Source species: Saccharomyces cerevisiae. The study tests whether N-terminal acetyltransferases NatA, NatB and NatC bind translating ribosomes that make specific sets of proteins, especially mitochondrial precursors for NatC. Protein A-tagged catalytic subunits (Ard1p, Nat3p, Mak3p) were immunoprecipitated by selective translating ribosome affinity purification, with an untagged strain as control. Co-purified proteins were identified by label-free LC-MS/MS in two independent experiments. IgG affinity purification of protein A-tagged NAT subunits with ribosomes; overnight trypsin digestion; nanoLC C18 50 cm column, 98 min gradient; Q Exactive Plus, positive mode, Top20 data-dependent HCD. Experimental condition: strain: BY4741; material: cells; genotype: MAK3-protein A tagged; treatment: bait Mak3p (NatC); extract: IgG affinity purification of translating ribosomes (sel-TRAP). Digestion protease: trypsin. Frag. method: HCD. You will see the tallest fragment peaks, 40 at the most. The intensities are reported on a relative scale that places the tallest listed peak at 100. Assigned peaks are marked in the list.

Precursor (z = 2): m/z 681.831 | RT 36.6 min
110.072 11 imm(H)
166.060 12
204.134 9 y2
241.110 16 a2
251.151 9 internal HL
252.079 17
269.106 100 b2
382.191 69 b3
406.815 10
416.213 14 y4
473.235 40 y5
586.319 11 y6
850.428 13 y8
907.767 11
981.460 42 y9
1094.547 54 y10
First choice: MHLMYTLGPDGK [secure, 99%]
Modifications: none; Chemical formula: C60H95N15O17S2; Calculated monoisotopic mass: 1361.6472 Da; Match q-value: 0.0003; Protein: H/ACA ribonucleoprotein complex subunit NOP10 (NOP10, Q6Q547); Position in protein: 1-12; Taxon: Saccharomyces cerevisiae; Precursor neutral mass: 1361.647 Da; Order taken from the database: M1-H2, Y5-T6, P9-D10, G11-K12